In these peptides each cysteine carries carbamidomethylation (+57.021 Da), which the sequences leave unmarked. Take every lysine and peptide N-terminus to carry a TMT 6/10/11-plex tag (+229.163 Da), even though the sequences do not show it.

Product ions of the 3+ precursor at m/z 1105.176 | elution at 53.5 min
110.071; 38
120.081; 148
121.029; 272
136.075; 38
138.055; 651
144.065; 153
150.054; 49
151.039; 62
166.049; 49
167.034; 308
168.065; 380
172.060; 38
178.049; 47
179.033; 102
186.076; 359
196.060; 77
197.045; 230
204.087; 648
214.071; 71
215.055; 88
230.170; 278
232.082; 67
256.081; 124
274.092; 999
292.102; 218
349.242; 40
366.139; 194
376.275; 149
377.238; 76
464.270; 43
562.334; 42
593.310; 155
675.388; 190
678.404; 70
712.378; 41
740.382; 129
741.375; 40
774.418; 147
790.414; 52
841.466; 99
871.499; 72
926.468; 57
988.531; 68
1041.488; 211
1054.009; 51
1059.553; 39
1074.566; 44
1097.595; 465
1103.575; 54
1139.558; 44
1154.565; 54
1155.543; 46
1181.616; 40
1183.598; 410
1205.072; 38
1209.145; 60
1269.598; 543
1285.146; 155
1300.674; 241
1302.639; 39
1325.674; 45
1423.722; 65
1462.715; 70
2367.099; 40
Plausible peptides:
* FSEFWDLDPEVRPTSAVAA with O-linked sugar of composition HexNAc1Hex1NeuAc2 (+947.323 Da) (unlocalised) (0.90)
Measured neutral mass: 3312.506 Da
Fragment matches:
- 120.081: imm F
- 138.055: oxonium HexNAc fragment
- 144.065: oxonium HexNAc fragment
- 168.065: oxonium HexNAc-2H2O
- 186.076: oxonium HexNAc-H2O
- 204.087: oxonium HexNAc
- 230.170: whole tag
- 274.092: oxonium NeuAc-H2O
- 292.102: oxonium NeuAc
- 349.242: a1
- 366.139: oxonium HexHexNAc
- 377.238: b1
- 464.270: b2
- 593.310: b3
- 740.382: b4
- 871.499: y9
- 926.468: b5
- 1041.488: b6
- 1054.009: b16(2+)
- 1097.595: y11
- 1154.565: b7
- 1183.598: Y0(2+)
- 1269.598: b8
- 1285.146: Y1(2+)

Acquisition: Organism(s): Homo sapiens. Quantitative proteomics comparing synovial tissue from rheumatoid arthritis and osteoarthritis patients undergoing joint replacement. Patient samples were pooled into three groups per disease, TMT-labelled, combined into one multiplex and fractionated by high pH reversed phase; each run is one fraction of the mixed sample. Sample conditions: run type: fraction series; material: synovial tissue; mixed groups: rheumatoid arthritis pools and osteoarthritis pools; extract: high pH reversed-phase peptide fraction. Proteins were proteolysed with trypsin. Mass spectrometer: Q Exactive. Fragmentation method: HCD.